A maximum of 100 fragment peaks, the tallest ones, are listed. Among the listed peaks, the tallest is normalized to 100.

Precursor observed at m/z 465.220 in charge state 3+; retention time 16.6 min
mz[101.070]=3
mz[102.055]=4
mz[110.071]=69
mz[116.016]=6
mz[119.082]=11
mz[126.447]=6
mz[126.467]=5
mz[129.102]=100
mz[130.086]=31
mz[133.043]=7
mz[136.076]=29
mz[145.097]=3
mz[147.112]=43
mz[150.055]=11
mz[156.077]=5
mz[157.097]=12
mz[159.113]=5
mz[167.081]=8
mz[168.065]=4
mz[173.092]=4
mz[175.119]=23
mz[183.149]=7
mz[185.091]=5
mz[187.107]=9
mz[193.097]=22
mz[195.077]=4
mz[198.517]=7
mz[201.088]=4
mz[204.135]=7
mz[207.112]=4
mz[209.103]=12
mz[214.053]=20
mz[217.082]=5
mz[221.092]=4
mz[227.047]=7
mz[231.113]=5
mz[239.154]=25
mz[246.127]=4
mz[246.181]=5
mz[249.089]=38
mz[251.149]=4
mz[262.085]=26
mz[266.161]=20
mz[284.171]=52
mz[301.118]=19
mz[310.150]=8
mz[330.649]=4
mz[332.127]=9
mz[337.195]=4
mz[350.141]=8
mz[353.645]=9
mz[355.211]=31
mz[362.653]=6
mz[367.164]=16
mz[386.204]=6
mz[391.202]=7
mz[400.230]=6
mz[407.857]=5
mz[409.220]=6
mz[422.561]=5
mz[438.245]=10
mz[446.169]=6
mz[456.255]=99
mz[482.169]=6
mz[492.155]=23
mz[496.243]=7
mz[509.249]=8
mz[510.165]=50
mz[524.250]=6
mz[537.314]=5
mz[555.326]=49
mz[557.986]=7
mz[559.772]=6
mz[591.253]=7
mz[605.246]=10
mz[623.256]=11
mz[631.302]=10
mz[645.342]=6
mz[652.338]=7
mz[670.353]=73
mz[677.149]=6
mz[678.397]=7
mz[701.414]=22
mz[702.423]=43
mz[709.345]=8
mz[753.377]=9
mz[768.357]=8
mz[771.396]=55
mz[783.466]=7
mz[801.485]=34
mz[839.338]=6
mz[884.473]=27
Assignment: TM[+15.9949]TC[+57.0215]LTDVTAHK, confident, 99%
Molecular formula: C56H96N16O21S2 | Calculated monoisotopic mass: 1392.6377 Da | Share of listed intensity explained: 63% | Bonds covered: 10 of 11 | Protein match: Histidine kinase group protein (SMACR_02891, A0A8S8ZH53) | Location: 740-751 | Species: Sordaria macrospora
Interpreted peaks:
147.112,y1
284.171,y2
355.211,y3
456.255,y4
555.326,y5
670.353,y6
771.396,y7
386.204,y7^2
884.473,y8
249.089,b2
350.141,b3
510.165,b4
623.256,b5
839.338,b7
129.102,y1-H2O
130.086,y1-NH3
266.161,y2-H2O
438.245,y4-H2O
537.314,y5-H2O
652.338,y6-H2O
753.377,y7-H2O
185.091,b2-CH4SO
332.127,b3-H2O
446.169,b4-CH4SO
492.155,b4-H2O
605.246,b5-H2O
221.092,a2
145.097,int(TA-CO)
173.092,int(TA)
209.103,int(AH)
217.082,int(TD)
262.085,int(TC[+57.0215])
310.150,int(TAH)
409.220,int(VTAH)
110.071,imm. H
133.043,imm. C(cam)

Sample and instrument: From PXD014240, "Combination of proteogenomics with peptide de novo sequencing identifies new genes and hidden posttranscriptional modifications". The specimen is from Sordaria macrospora. Sample details: strain: R19027 (wild type); genotype: wild type; genome: PRJNA391581; material: mycelium; time: 7 days; medium: BMM liquid medium; method: trypsin digestion, pH 8. Proteins were digested with trypsin.